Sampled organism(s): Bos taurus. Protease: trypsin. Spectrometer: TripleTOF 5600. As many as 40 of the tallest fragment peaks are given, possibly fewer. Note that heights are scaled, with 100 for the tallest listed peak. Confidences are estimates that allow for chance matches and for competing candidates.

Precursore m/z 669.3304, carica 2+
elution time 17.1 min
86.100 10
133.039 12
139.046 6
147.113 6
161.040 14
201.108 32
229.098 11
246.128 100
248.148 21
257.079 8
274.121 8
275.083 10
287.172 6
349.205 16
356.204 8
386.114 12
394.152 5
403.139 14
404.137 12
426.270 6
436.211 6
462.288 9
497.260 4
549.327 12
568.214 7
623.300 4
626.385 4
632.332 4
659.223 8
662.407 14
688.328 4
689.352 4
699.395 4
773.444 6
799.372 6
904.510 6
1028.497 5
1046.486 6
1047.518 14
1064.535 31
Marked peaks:
y(1) 147.113
y(3) 349.205
y(4) 462.288
y(5) 549.327
y(6) 662.407
y(8) 904.510
y(9) 1064.535
b(2) 274.121
y(7)-NH3 773.444
y(9)-NH3 1047.518
b(5)-NH3 659.223
a(2) 246.128
C[+57.0215]NQ internal 403.139
Peptide: C[+57.0215]IC[+57.0215]NQLSLTTK
Reliability: secure
PTMs: carbamidomethylation on C1 and carbamidomethylation on C3
Formula: C54H96N16O19S2
Calculated mass: 1336.6479 Da
Mass error: -1.2 ppm
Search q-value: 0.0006
Protein match: Secernin-1 (SCRN1, P83939)
Location: 186-196
Observed mass: 1336.646 Da
Stretches of unproven order: C1-I2, N4-Q5